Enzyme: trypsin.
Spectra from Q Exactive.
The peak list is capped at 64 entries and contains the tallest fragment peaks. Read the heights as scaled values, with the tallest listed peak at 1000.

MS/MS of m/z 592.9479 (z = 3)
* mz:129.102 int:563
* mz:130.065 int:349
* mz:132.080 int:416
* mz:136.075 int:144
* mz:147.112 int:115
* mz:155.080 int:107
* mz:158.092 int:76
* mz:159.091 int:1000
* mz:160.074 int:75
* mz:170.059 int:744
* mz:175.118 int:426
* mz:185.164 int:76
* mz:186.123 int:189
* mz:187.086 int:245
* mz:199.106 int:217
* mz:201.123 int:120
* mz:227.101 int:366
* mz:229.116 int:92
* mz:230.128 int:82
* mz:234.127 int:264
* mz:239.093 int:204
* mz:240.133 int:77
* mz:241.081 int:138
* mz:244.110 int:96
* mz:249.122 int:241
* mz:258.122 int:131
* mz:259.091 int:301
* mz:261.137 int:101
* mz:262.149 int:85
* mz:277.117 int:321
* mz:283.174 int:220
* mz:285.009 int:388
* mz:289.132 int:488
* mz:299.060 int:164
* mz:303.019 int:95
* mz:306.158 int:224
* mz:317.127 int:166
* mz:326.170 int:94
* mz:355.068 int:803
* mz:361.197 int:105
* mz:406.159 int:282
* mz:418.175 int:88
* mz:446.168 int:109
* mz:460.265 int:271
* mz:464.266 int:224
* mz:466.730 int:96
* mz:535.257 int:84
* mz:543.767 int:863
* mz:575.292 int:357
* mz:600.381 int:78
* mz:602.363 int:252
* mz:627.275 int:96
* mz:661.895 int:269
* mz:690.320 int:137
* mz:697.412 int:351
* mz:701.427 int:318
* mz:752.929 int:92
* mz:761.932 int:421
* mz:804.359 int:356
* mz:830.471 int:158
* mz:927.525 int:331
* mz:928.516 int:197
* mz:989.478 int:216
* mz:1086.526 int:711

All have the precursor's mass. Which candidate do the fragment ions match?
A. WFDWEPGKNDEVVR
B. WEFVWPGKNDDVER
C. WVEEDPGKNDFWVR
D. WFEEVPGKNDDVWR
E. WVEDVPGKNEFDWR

Answer: D
Matching the b and y ions to the spectrum gives 1 for A, 2 for B, 2 for C, 10 for D and 2 for E.

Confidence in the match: secure
Assignments: y1 = 175.118, y2 = 361.197, y3 = 460.265, y4 = 575.292, y5 = 690.320, y6 = 804.359, y7 2+ = 466.730, y8 = 989.478, y9 = 1086.526, y9 2+ = 543.767, y1-NH3 = 158.092, b9-H2O 2+ = 535.257, a2 = 306.158, int PGK = 283.174, int EVP = 326.170, int FEE = 406.159, int PGKNDD = 627.275, imm W = 159.091